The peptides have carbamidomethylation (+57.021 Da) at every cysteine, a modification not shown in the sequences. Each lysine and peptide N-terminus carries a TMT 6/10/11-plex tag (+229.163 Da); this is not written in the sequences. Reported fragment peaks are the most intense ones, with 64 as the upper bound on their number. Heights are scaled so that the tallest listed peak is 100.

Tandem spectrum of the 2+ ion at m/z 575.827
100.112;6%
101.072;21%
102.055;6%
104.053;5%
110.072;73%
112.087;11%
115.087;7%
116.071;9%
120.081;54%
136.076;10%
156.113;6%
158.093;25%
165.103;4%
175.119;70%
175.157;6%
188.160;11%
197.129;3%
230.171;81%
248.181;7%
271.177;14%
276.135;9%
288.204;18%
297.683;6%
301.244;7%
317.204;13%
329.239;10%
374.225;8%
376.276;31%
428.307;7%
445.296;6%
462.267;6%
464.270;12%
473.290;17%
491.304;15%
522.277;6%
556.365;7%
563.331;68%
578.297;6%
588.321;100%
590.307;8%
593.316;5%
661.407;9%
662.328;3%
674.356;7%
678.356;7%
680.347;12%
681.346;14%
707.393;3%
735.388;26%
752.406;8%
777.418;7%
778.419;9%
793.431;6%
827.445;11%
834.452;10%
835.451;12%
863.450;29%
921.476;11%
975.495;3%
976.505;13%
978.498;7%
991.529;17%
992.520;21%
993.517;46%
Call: SGVDFQLR, probability 99%
Modifications: only the fixed ones | Intensity explained: 56% | Backbone bonds with an ion: 7 of 7 | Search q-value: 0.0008 | From protein: Alpha-1B-glycoprotein (A1BG, P04217) | Protein's organism: Homo sapiens | Measured neutral mass: 1149.639 Da | Order taken from the database: none
Peaks accounted for:
100.112;6% "unassigned"
101.072;21% "imm. Q"
102.055;6% "unassigned"
104.053;5% "unassigned"
110.072;73% "unassigned"
112.087;11% "imm. R-NH3"
115.087;7% "unassigned"
116.071;9% "unassigned"
120.081;54% "imm. F"
136.076;10% "unassigned"
156.113;6% "unassigned"
158.093;25% "y1-NH3"
165.103;4% "unassigned"
175.119;70% "y1"
175.157;6% "unassigned"
188.160;11% "unassigned"
197.129;3% "unassigned"
230.171;81% "intact tag"
248.181;7% "unassigned"
271.177;14% "y2-NH3"
276.135;9% "FQ internal"
288.204;18% "y2"
297.683;6% "unassigned"
301.244;7% "unassigned"
317.204;13% "b1"
329.239;10% "unassigned"
374.225;8% "b2"
376.276;31% "unassigned"
428.307;7% "unassigned"
445.296;6% "a3"
462.267;6% "unassigned"
464.270;12% "unassigned"
473.290;17% "b3"
491.304;15% "unassigned"
522.277;6% "unassigned"
556.365;7% "unassigned"
563.331;68% "y4"
578.297;6% "unassigned"
588.321;100% "b4"
590.307;8% "unassigned"
593.316;5% "unassigned"
661.407;9% "unassigned"
662.328;3% "unassigned"
674.356;7% "unassigned"
678.356;7% "y5"
680.347;12% "unassigned"
681.346;14% "unassigned"
707.393;3% "a5"
735.388;26% "b5"
752.406;8% "unassigned"
777.418;7% "y6"
778.419;9% "unassigned"
793.431;6% "unassigned"
827.445;11% "unassigned"
834.452;10% "y7"
835.451;12% "a6"
863.450;29% "b6"
921.476;11% "unassigned"
975.495;3% "unassigned"
976.505;13% "unassigned"
978.498;7% "unassigned"
991.529;17% "unassigned"
992.520;21% "unassigned"
993.517;46% "unassigned"

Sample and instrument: The sample material stems from Homo sapiens. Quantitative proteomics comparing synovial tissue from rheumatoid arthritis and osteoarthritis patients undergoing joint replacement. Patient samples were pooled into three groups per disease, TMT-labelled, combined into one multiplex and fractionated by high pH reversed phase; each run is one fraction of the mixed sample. Sample details: run type: fraction series; material: synovial tissue; mixed groups: rheumatoid arthritis pools and osteoarthritis pools; extract: high pH reversed-phase peptide fraction. Proteolytic enzyme: trypsin. The instrument in this experiment was Q Exactive; ions were fragmented by HCD.